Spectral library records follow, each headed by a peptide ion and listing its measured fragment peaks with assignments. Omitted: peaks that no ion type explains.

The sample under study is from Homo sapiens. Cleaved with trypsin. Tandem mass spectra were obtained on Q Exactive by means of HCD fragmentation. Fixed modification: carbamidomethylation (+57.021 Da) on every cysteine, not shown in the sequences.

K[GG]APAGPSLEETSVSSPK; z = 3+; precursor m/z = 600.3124
> 101.07 11 "AG-CO internal"
> 102.06 31 "imm(E)"
> 129.07 8 "AG internal"
> 129.10 33 "y1-H2O"
> 130.09 13 "y1-NH3"
> 141.10 24 "AP-CO internal"
> 147.11 36 "y1"
> 157.10 12 "y3-H2O²⁺"
> 167.08 11 "PS-H2O internal"
> 169.10 12 "AP internal"
> 173.13 27 "SL-CO internal"
> 185.09 13 "PS internal"
> 201.12 18 "SL internal"
> 215.14 26 "LE-CO internal"
> 224.10 10 "GPS-H2O internal"
> 226.12 11 "PAG internal"
> 226.16 15 "y2-H2O"
> 241.08 13 "EE-H2O internal"
> 242.11 8 "GPS internal"
> 243.13 19 "LE internal"
> 244.17 75 "y2"
> 259.09 13 "EE internal"
> 286.19 13 "a2"
> 297.16 9 "b2-NH3"
> 298.18 9 "PSL internal"
> 314.18 33 "b2"
> 331.20 39 "y3"
> 353.19 27 "y7²⁺"
> 409.73 13 "b8-H2O²⁺"
> 410.20 11 "PAGPS internal"
> 418.23 48 "y4"
> 482.27 9 "b4"
> 517.30 21 "y5"
> 539.30 54 "b5"
> 604.33 47 "y6"
> 705.38 100 "y7"
> 723.38 38 "b7"
> 816.41 15 "y8-H2O"
> 834.42 53 "y8"
> 945.46 12 "y9-H2O"
> 963.46 36 "y9"
> 1076.55 9 "y10"
Assignment confidence: 99%

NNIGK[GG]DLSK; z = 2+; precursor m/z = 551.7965
> 129.10 34 "y1-H2O"
> 130.09 11 "y1-NH3"
> 147.11 27 "y1"
> 201.10 13 "a2"
> 211.08 5 "b2-H2O"
> 212.07 44 "b2-NH3"
> 216.14 5 "y2-H2O"
> 229.09 100 "b2"
> 234.15 21 "y2"
> 325.15 7 "b3-NH3"
> 342.18 15 "b3"
> 347.23 16 "y3"
> 415.19 6 "GK[GG]D internal"
> 437.76 4 "y7²⁺"
> 462.26 23 "y4"
> 471.26 6 "K[GG]DL internal"
> 528.28 11 "IGK[GG]D internal"
> 543.28 5 "precursor-NH3²⁺"
> 704.40 15 "y5"
> 743.40 4 "y6-H2O"
> 761.42 81 "y6"
> 874.50 25 "y7"
Assignment confidence: 99%

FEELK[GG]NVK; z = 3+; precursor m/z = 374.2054
> 102.06 5 "imm(E)"
> 120.08 100 "imm(F)"
> 129.10 22 "y1-H2O"
> 130.09 14 "y1-NH3"
> 147.11 20 "y1"
> 186.12 5 "NV-CO internal"
> 214.12 3 "NV internal"
> 231.10 3 "EE-CO internal"
> 241.08 3 "EE-H2O internal"
> 246.18 5 "y2"
> 249.12 26 "a2"
> 259.09 3 "EE internal"
> 277.12 12 "b2"
> 343.20 3 "y3-NH3"
> 360.22 12 "y3"
> 406.16 4 "b3"
> 602.36 2 "y4"
Assignment confidence: 99%

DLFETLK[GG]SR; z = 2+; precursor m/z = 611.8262
> 102.06 6 "imm(E)"
> 120.08 96 "imm(F)"
> 158.09 6 "y1-NH3"
> 175.12 28 "y1"
> 201.12 100 "a2"
> 229.12 46 "b2"
> 249.12 18 "FE-CO internal"
> 262.15 16 "y2"
> 277.12 20 "FE internal"
> 350.71 5 "y5-H2O²⁺"
> 376.19 8 "b3"
> 378.17 5 "FET internal"
> 504.29 21 "y3"
> 617.38 22 "y4"
> 718.42 52 "y5"
> 829.45 6 "y6-H2O"
> 847.47 38 "y6"
> 994.53 22 "y7"
Assignment confidence: 99%